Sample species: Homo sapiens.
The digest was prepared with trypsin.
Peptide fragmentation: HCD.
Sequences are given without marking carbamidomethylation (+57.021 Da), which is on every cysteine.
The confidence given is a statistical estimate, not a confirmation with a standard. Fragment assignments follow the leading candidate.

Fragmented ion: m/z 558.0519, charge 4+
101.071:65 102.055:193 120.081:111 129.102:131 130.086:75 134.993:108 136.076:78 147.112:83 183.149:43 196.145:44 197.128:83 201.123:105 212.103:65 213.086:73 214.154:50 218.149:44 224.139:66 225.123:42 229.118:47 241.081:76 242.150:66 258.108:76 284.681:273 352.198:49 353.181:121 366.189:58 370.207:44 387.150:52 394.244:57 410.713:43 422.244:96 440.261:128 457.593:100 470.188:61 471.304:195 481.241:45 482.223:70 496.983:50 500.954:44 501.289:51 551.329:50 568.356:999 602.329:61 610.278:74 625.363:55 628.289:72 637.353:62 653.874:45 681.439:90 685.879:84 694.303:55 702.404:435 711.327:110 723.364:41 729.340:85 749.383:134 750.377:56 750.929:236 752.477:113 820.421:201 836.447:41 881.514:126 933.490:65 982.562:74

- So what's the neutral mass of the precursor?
  Evaluating 4 × (m/z − 1.00728) gives 2228.178 Da.

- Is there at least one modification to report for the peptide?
  No reportable modification.

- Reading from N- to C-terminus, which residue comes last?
  Lysine (K)

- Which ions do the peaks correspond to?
  147.112: y1 +K
471.304: y4 +PAR
568.356: y5 +P
284.681: y5^2+
681.439: y6 +L
752.477: y7 +A
881.514: y8 +E
982.562: y9 +T
625.363: y12^2+ +GPL
653.874: y13^2+ +G
702.404: y14^2+ +P
750.929: y15^2+ +P
500.954: y15^3+
242.150: b2 +QL
370.207: b3 +Q
628.289: b5 +EE
729.340: b6 +T
129.102: y1-H2O
130.086: y1-NH3
551.329: y5-NH3
224.139: b2-H2O
225.123: b2-NH3
352.198: b3-H2O
353.181: b3-NH3
481.241: b4-H2O
482.223: b4-NH3
610.278: b5-H2O
711.327: b6-H2O
101.071: a1
214.154: a2
212.103: PGG internal
258.108: QE internal
387.150: QEE internal
102.055: imm(E)
501.289: y15^3+ 13C

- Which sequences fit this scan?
  * QLQEETPPGGPLTEALPPARK	99%

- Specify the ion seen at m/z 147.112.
  The peak at m/z 147.112 is assigned to y1, which represents the last residue (K), charge 1+.

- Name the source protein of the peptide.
  NADH dehydrogenase [ubiquinone] 1 beta subcomplex subunit 9 (NDUFB9, Q9Y6M9), residues 139 to 159.

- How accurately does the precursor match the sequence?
  Using the theoretical m/z of 558.0523, one obtains an error of -0.7 ppm.

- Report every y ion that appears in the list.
  y1, y4, y5, y6, y7, y8, y9, y12, y13, y14 and y15.